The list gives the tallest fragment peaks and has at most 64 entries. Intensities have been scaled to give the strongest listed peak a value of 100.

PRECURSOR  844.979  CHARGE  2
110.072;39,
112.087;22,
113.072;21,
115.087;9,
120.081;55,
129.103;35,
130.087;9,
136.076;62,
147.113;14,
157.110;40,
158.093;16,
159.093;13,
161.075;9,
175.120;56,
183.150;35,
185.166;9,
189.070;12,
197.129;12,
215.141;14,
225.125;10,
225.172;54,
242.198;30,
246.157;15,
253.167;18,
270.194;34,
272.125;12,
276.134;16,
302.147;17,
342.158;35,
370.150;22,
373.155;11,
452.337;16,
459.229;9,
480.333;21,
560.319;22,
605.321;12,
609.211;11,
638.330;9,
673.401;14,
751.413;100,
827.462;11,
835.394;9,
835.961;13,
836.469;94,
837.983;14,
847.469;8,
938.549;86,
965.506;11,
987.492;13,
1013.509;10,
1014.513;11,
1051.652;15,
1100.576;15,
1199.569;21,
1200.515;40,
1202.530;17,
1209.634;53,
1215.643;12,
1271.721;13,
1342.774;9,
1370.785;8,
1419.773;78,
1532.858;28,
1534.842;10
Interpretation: RIPIPVFDIYGVGSR 0.99
Calculated mass: 1687.9410 Da | Intensity explained: 58% | Backbone bonds with an ion: 9 of 14 | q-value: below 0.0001 | Neutral mass: 1687.943 Da
Peaks accounted for: y7 at 751.413, precursor-NH3 2+ at 836.469, b8 at 938.549, y13 at 1419.773, imm Y at 136.076, y1 at 175.120, imm F at 120.081, y11 at 1209.634, y1-H2O at 157.110, b2 at 270.194, a2 at 242.198, y14 at 1532.858, imm R-NH3 at 112.087, b4 at 480.333, b2-NH3 at 253.167, y3-NH3 at 302.147, a4 at 452.337, y1-NH3 at 158.093, b11 at 1271.721, y11 2+ at 605.321, internal PV at 197.129, y9 isotope at 1014.513, y9 at 1013.509, y6 at 638.330, internal PVFD at 459.229, b12 at 1370.785

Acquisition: Enzyme: trypsin. The fragmentation method was HCD.